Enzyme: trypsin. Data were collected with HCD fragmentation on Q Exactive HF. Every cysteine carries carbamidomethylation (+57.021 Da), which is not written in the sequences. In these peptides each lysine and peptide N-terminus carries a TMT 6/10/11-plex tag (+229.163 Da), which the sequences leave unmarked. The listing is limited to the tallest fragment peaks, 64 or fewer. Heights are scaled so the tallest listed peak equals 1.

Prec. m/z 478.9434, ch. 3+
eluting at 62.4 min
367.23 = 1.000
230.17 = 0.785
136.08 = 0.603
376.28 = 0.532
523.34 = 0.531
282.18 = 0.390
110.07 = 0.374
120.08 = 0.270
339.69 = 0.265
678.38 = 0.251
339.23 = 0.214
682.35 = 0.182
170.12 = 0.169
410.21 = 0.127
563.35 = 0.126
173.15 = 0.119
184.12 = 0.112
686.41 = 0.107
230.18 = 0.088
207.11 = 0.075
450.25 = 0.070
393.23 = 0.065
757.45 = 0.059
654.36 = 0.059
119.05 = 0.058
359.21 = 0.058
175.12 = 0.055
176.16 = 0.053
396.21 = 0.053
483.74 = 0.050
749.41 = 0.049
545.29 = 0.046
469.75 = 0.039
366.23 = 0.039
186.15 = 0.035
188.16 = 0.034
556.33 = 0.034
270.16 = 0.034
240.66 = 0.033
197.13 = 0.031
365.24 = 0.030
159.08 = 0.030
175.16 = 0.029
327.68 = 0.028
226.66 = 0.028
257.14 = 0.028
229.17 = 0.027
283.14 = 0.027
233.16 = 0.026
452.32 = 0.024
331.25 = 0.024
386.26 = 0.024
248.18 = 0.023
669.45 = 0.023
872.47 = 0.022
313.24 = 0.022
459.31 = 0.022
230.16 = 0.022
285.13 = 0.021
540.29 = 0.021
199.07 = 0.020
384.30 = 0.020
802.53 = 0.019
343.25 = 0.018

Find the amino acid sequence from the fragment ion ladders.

The 3+ precursor at m/z 478.9434 corresponds to a neutral mass of 1433.808 Da.

In the y series, reading runs from the C-terminus and begins at water plus a proton (19.018):
y1 376.28: +357.26 = K(+229.16)
y2 523.34: +147.06 = F
y3 686.41: +163.07 = Y
y4 757.45: +71.04 = A
y5 872.47: +115.02 = D
Gap from the last y ion to MH+: 562.35 = an unassigned stretch

With a proton (1.007) as the starting point, the b ladder from the N-terminus reads:
b1 367.23: +366.22 = H with the terminal +229.16
b3 563.35: +196.12 = maybe P + V; order not shown
b4 678.38: +115.03 = D
b5 749.41: +71.03 = A
End of the b ladder to MH+ - H2O: 667.40 = an unassigned stretch

Combined: H[196.12 Da]DAYFK. These steps give only the mass of each gap.

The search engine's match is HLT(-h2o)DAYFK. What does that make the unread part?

Gap 196.12 -> LT(-h2o) (196.121)
The whole peptide comes to 1433.807 Da, against 1433.808 measured.

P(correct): 0.90
Matched peaks:
y1+ 376.28
y2+ 523.34
y3+ 686.41
y4+ 757.45
y5+ 872.47
b1+ 367.23
b1++ 184.12
b2++ 240.66
b3+ 563.35
b3++ 282.18
b4+ 678.38
b4++ 339.69
b5+ 749.41
y6-NH3++ 469.75
a1+ 339.23
a2+ 452.32
int. LT(-h2o) 197.13
int. T(-h2o)D 199.07
immonium H 110.07
immonium F 120.08
immonium Y 136.08
intact tag 230.17